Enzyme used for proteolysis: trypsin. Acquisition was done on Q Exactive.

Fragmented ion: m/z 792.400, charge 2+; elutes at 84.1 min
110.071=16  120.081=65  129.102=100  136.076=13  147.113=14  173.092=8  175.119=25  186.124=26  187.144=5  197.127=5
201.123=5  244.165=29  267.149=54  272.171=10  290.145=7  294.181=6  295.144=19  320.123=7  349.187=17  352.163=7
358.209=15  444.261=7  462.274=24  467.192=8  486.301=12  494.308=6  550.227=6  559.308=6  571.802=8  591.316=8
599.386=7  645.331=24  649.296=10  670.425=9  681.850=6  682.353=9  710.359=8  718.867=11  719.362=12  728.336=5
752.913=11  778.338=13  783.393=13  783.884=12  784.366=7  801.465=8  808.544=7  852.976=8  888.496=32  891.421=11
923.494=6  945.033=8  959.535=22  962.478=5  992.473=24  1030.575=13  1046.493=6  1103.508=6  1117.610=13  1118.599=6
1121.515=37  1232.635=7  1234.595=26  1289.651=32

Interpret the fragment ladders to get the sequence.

The precursor at m/z 792.400, charge 2+, has a neutral mass of 1582.785 Da.

y series, C-terminal residue first, counted from water plus a proton (19.018):
y1 147.113: +128.095 = K
y2 244.165: +97.052 = P
y3 358.209: +114.044 = N
y4 486.301: +128.092 = K
y5 599.386: +113.085 = L/I
y6 670.425: +71.039 = A
y7 801.465: +131.040 = M
y8 888.496: +87.031 = S
y9 959.535: +71.039 = A
y10 1030.575: +71.040 = A
y11 1117.610: +87.035 = S
y12 1232.635: +115.025 = D
y13 1289.651: +57.016 = G
Delta (MH+ - last y): 294.14 = maybe F + F

Reading the b ions from the N-terminus, with a proton (1.007) as the start:
b2 295.144: +294.137 = maybe F + F
b3 352.163: +57.019 = G
b4 467.192: +115.029 = D

Together the steps give <294.137>GDSAASMALKNPK, with each open stretch written as its mass. Mass does not tell L from I, so L stands for either.

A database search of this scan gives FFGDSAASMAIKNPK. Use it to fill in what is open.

- FF: calculated 294.137, observed 294.137
Its calculated mass is 1582.781 Da, and the precursor gives 1582.785.

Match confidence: firm
Peak annotations: 129.10 -> y1-H2O | 120.08 -> Imm-F | 267.15 -> a2 | 888.50 -> y8 | 1289.65 -> y13 | 244.17 -> y2 | 645.33 -> y13^2 | 959.54 -> y9 | 295.14 -> b2 | 358.21 -> y3 | 147.11 -> y1 | 1030.58 -> y10 | 1117.61 -> y11 | 783.39 -> precursor-H2O^2 | 783.88 -> precursor-NH3^2 | 486.30 -> y4 | 719.36 -> y14^2+i | 718.87 -> y14^2 | 670.43 -> y6 | 467.19 -> b4 | 801.47 -> y7 | 710.36 -> y14-NH3^2 | 444.26 -> internal MAIK | 320.12 -> internal FGD | 1232.64 -> y12 | 599.39 -> y5 | 352.16 -> b3 | 559.31 -> y11^2